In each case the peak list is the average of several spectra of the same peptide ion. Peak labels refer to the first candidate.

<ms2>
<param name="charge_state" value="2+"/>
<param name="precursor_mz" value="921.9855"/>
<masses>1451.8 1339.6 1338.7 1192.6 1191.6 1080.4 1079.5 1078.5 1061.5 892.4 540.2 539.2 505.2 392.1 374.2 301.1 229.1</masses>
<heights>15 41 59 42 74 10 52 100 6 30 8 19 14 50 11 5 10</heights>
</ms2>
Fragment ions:
892.4 → y(8)
1078.5 → y(10)
1191.6 → y(11)
1338.7 → y(12)
1451.8 → y(13)
392.1 → b(3)
505.2 → b(4)
1061.5 → y(10)-NH3
374.2 → b(3)-H2O
1079.5 → y(10) M+1
1192.6 → y(11) M+1
1339.6 → y(12) M+1
Rank 1: YDILFIADEVITAFGR
Match probability: 90%
Elemental formula: C87H131N19O25; Monoisotopic mass: 1841.9564 Da; Backbone bonds with an ion: 5 of 15; Order not shown by the fragments: Y1-I3, A7-D8, E9-R16

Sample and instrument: The sample is from Zea mays. Spectra were acquired by HCD fragmentation. Fragment m/z values are accurate only to about 0.5.